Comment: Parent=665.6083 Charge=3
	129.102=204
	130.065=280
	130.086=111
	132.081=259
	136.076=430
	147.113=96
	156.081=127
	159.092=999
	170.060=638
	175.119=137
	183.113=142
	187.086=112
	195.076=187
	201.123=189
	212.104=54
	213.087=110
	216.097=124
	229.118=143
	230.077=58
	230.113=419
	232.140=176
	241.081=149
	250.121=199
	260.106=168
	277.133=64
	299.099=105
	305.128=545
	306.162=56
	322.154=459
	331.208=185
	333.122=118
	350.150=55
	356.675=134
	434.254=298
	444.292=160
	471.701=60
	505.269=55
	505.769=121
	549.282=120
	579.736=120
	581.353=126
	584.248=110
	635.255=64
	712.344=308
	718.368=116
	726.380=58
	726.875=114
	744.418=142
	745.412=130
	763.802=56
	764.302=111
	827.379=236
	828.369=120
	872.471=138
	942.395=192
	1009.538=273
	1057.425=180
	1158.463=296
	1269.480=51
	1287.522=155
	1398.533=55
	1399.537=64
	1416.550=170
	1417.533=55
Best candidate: WYTQEETDDDYDRMK 0.99
Modified residues: none
Chemical formula: C85H119N21O33S
Mass error: +1.5 ppm
Bond coverage: 11 of 14
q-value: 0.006
Source protein: DnaJ protein, putative (PF3D7_0629200, C6KTC7)
Location: 33-47
Measured neutral mass: 1993.803 Da
Cleavage: one end was not made by the enzyme
Assigned peaks: 129.10 y1-H2O, 130.09 y1-NH3, 136.08 Y immonium, 147.11 y1, 159.09 W immonium, 212.10 internal-TQ-H2O, 230.11 internal-TQ, 322.15 a2, 350.15 b2, 356.68 y5++, 434.25 y3, 471.70 y7++, 549.28 y4, 579.74 y9++, 635.26 y10-H2O++, 712.34 y5, 763.80 y12-H2O++, 764.30 y12-NH3++, 827.38 y6, 942.40 y7, 1057.43 y8, 1158.46 y9, 1287.52 y10, 1398.53 y11-H2O, 1399.54 y11-NH3, 1416.55 y11

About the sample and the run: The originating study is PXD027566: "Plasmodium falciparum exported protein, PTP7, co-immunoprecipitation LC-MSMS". The sample is from Plasmodium falciparum 3D7. Sample conditions: material: infected red blood cells, mid-trophozoite stage; genotype: PTP7-GFP endogenous tag; treatment: GFP-Trap pull-down of PTP7-GFP; time: mid-trophozoite stage; medium: RPMI 1640 with human serum and AlbuMAX II, human red blood cells; extract: co-immunoprecipitation eluate (GFP-Trap). The digestion used trypsin. The experiment used Q Exactive HF as its mass spectrometer.